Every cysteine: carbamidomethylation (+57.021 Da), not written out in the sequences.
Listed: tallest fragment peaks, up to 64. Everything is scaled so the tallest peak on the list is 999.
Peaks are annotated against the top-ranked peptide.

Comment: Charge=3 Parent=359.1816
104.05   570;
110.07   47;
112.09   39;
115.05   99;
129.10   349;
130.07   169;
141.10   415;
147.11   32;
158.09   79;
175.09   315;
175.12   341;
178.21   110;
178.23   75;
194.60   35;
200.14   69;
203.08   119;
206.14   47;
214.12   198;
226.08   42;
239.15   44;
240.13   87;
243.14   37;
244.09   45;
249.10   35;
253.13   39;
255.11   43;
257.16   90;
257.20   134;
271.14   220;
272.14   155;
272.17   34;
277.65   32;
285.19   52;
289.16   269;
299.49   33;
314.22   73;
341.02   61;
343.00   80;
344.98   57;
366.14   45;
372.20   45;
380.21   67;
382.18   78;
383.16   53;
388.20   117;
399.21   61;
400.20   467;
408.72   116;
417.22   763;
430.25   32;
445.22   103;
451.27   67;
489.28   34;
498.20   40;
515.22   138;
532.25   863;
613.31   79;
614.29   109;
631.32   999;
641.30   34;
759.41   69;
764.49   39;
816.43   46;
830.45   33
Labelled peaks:
- 175.12: y1
- 289.16: y2
- 417.22: y3
- 532.25: y4
- 631.32: y5
- 203.08: b2
- 445.22: b3
- 158.09: y1-NH3
- 272.14: y2-NH3
- 399.21: y3-H2O
- 400.20: y3-NH3
- 515.22: y4-NH3
- 613.31: y5-H2O
- 614.29: y5-NH3
- 641.30: b5-H2O
- 175.09: a2
- 244.09: internal-DQ
- 104.05: immonium M
- 112.09: immonium R-NH3
Ranking:
- MAK(gg)VDQNR, firm, 99%
PTMs: a diglycine remnant of ubiquitin on K3
Chemical formula: C42H74N16O15S
Mass error: -1.0 ppm
Bond coverage: 6 of 7
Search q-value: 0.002
Protein: Nuclear pore complex protein Nup155 (NUP155, O75694)
Species: Homo sapiens
Measured neutral mass: 1074.523 Da
Order not fixed by the main ion series: M1-A2

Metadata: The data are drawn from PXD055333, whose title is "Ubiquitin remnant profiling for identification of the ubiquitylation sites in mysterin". Sample species: Homo sapiens. Experimental condition: strain: HEK293T; material: cells; genotype: mysterin RZ finger mutant (H4509A) overexpression; extract: K-ε-GG ubiquitin remnant peptide enrichment. Digestion protease: trypsin. Precursors were fragmented using HCD; instrument: Orbitrap Fusion Lumos.